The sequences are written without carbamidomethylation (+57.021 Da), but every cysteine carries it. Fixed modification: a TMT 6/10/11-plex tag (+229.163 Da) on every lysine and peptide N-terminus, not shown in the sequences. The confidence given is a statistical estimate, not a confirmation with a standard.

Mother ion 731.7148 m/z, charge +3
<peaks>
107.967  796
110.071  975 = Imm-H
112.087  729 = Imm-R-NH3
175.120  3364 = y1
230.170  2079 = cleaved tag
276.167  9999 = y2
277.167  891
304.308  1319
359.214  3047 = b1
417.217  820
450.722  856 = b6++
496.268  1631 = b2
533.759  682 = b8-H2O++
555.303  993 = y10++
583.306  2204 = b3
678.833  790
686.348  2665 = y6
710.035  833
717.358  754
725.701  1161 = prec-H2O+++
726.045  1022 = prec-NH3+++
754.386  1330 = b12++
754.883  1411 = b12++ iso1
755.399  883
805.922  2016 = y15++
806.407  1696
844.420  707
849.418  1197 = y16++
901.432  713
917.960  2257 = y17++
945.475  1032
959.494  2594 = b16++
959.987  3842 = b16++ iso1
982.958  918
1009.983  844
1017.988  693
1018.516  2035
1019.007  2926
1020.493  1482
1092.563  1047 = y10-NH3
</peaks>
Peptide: EHSPYGPSPLGRPPSETR
Match probability: 90%
Formula: C93[13C]4H150N27[15N]O30
Calculated mass: 2192.1177 Da
Error: +2.2 ppm
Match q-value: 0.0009
Source protein: Melanoma inhibitory activity protein 2 (Mia2, A0A8I5ZSK4)
Position in protein: 1119-1136
Order not shown by the fragments: P4-G6, P7-S8, P9-R12, P13-E16

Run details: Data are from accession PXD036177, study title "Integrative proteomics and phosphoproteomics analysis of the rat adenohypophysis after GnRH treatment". organism=Rattus norvegicus. Sample details: material: adenohypophysis; multiplexed conditions: negative control and GnRH (gonadorelin) treated. The protease here was trypsin. MS instrument: Q Exactive HF | fragmentation: HCD.